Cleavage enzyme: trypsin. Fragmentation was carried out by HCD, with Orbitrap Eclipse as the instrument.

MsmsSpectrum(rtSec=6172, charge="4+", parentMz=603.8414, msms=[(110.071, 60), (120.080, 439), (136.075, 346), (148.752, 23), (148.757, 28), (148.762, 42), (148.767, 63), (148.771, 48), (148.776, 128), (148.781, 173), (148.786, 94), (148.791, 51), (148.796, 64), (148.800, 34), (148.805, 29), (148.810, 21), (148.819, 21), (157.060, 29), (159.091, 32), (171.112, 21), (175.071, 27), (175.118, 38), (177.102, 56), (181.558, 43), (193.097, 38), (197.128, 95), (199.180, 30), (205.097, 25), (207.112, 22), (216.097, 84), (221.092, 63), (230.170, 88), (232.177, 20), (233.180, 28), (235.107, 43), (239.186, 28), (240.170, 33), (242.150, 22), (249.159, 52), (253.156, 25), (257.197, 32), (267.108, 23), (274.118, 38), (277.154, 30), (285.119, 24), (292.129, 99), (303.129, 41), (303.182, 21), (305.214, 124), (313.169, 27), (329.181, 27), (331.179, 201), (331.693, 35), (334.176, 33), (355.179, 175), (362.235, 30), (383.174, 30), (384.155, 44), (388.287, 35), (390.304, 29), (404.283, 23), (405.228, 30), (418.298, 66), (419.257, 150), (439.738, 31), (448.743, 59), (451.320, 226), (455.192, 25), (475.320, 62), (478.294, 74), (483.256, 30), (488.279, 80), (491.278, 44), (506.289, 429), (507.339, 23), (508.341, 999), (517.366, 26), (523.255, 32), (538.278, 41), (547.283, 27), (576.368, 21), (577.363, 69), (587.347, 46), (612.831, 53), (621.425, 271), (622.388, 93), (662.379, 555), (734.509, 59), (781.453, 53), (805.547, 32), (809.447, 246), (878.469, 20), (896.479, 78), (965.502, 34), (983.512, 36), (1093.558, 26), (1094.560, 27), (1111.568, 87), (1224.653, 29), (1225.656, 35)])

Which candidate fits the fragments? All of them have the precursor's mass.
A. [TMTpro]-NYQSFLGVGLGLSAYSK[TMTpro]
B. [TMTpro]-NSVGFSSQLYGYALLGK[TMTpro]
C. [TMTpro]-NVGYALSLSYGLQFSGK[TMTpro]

B fits best. Totals of matched b and y ions: 2 for A, 13 for B and 4 for C.

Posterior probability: 99%
Matched peaks:
Imm-F 120.080
Imm-Y 136.075
int SS-H2O 157.060
int LG 171.112
int SS 175.071
int GF-CO 177.102
int YG-CO 193.097
int GF 205.097
int FS-CO 207.112
int SQ 216.097
int YG 221.092
int FS 235.107
int QL 242.150
int LY-CO 249.159
int GFS-H2O 274.118
int LY 277.154
int SSQ-H2O 285.119
int GFS 292.129
int SSQ 303.129
tag ion 305.214
int SQL 329.181
int LYG 334.176
int YGY 384.155
b1 419.257
y1 451.320
int YGYA 455.192
a2 478.294
b2-H2O 488.279
b2 506.289
y2 508.341
a3 577.363
b3-H2O 587.347
y3 621.425
b4 662.379
y4 734.509
a5 781.453
y5 805.547
b5 809.447
b6-H2O 878.469
b6 896.479
b7-H2O 965.502
b7 983.512
b8-H2O 1093.558
b8-H2O isotope 1094.560
b8 1111.568
b9 1224.653
b9 isotope 1225.656